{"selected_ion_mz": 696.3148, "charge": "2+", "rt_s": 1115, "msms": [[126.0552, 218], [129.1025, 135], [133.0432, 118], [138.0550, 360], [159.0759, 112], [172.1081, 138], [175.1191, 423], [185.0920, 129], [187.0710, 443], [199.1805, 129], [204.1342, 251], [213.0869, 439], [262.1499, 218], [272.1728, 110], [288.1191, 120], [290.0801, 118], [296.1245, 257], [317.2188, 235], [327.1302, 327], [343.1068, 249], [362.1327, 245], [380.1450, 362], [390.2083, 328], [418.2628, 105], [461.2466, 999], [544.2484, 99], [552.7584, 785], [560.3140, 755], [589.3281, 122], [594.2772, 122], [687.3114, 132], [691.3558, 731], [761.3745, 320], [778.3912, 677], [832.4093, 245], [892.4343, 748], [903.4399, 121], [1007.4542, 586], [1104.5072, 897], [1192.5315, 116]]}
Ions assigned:
175.1191	y1 +R
262.1499	y2 +S
390.2083	y3 +Q
461.2466	y4 +A
560.3140	y5 +V
691.3558	y6 +M
778.3912	y7 +S
892.4343	y8 +N
1007.4542	y9 +D
1104.5072	y10 +P
552.7584	y10²⁺
187.0710	b2 +AD
288.1191	b3 +T
544.2484	y10-NH3²⁺
594.2772	y11-H2O²⁺
159.0759	a2
687.3114	precursor-H2O²⁺
185.0920	int. PD-CO
213.0869	int. PD
327.1302	int. PDN
Leading candidate: ADTPDNSMVAQSR (0.99)
Molecular formula: C54H90N18O23S
Precursor error: +0.3 ppm
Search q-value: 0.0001

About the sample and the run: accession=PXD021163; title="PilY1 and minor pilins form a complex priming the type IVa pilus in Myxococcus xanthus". Sample organism: Myxococcus xanthus DK 1622. Sample conditions: strain: DK1622 derivative. Proteins were cut into peptides with trypsin. Run on Q Exactive.